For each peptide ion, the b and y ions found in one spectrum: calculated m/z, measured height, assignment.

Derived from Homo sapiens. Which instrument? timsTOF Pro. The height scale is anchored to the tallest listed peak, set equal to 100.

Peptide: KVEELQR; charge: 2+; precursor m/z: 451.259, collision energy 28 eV
	mass:303.178; ab:32; ion:y(2)
	mass:416.262; ab:26; ion:y(3)
	mass:545.304; ab:41; ion:y(4)
	mass:674.347; ab:68; ion:y(5)
	mass:727.398; ab:17; ion:b(6)
	mass:773.415; ab:100; ion:y(6)

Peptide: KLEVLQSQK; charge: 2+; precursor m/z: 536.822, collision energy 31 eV
	mass:362.203; ab:42; ion:y(3)
	mass:371.229; ab:38; ion:b(3)
	mass:470.297; ab:34; ion:b(4)
	mass:490.262; ab:33; ion:y(4)
	mass:583.381; ab:28; ion:b(5)
	mass:603.346; ab:100; ion:y(5)
	mass:702.414; ab:32; ion:y(6)
	mass:711.440; ab:27; ion:b(6)
	mass:798.472; ab:21; ion:b(7)
	mass:831.457; ab:79; ion:y(7)
	mass:926.531; ab:21; ion:b(8)
	mass:944.541; ab:32; ion:y(8)

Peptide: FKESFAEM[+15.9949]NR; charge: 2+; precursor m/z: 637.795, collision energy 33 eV
	mass:276.171; ab:44; ion:b(2)
	mass:405.213; ab:31; ion:b(3)
	mass:636.277; ab:31; ion:y(5)
	mass:639.314; ab:100; ion:b(5)
	mass:783.345; ab:34; ion:y(6)
	mass:870.377; ab:25; ion:y(7)
	mass:986.429; ab:17; ion:b(8)
	mass:999.420; ab:58; ion:y(8)

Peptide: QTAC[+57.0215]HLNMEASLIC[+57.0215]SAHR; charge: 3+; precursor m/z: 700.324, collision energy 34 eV
	mass:470.247; ab:20; ion:y(4)
	mass:543.229; ab:40; ion:b(9)++
	mass:578.747; ab:30; ion:b(10)++
	mass:622.263; ab:21; ion:b(11)++
	mass:630.278; ab:69; ion:y(5)
	mass:694.824; ab:25; ion:y(12)++
	mass:711.324; ab:20; ion:b(6)
	mass:743.362; ab:100; ion:y(6)
	mass:825.367; ab:22; ion:b(7)
	mass:856.446; ab:36; ion:y(7)
	mass:943.478; ab:22; ion:y(8)
	mass:956.408; ab:16; ion:b(8)
	mass:985.953; ab:25; ion:y(17)++
	mass:1014.515; ab:6; ion:y(9)
	mass:1085.450; ab:21; ion:b(9)
	mass:1143.557; ab:30; ion:y(10)
	mass:1156.487; ab:11; ion:b(10)
	mass:1243.519; ab:22; ion:b(11)

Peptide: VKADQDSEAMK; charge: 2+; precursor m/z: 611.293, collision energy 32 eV
	mass:414.235; ab:85; ion:b(4)
	mass:565.265; ab:83; ion:y(5)
	mass:680.292; ab:71; ion:y(6)
	mass:808.351; ab:100; ion:y(7)
	mass:873.395; ab:92; ion:b(8)
	mass:923.378; ab:70; ion:y(8)
	mass:994.415; ab:85; ion:y(9)

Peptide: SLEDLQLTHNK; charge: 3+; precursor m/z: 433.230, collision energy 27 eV
	mass:201.123; ab:15; ion:b(2)
	mass:250.135; ab:22; ion:y(4)++
	mass:261.156; ab:12; ion:y(2)
	mass:306.677; ab:19; ion:y(5)++
	mass:398.215; ab:51; ion:y(3)
	mass:427.248; ab:21; ion:y(7)++
	mass:445.193; ab:39; ion:b(4)
	mass:484.762; ab:26; ion:y(8)++
	mass:499.262; ab:81; ion:y(4)
	mass:549.283; ab:20; ion:y(9)++
	mass:558.277; ab:18; ion:b(5)
	mass:576.288; ab:15; ion:b(10)++
	mass:612.346; ab:100; ion:y(5)
	mass:686.336; ab:14; ion:b(6)
	mass:740.405; ab:59; ion:y(6)
	mass:853.489; ab:33; ion:y(7)
	mass:968.516; ab:11; ion:y(8)
	mass:1037.526; ab:12; ion:b(9)
	mass:1097.559; ab:14; ion:y(9)

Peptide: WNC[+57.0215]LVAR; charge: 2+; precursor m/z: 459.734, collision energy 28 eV
	mass:246.156; ab:22; ion:y(2)
	mass:345.224; ab:39; ion:y(3)
	mass:458.309; ab:27; ion:y(4)
	mass:461.160; ab:41; ion:b(3)
	mass:618.339; ab:53; ion:y(5)
	mass:732.382; ab:100; ion:y(6)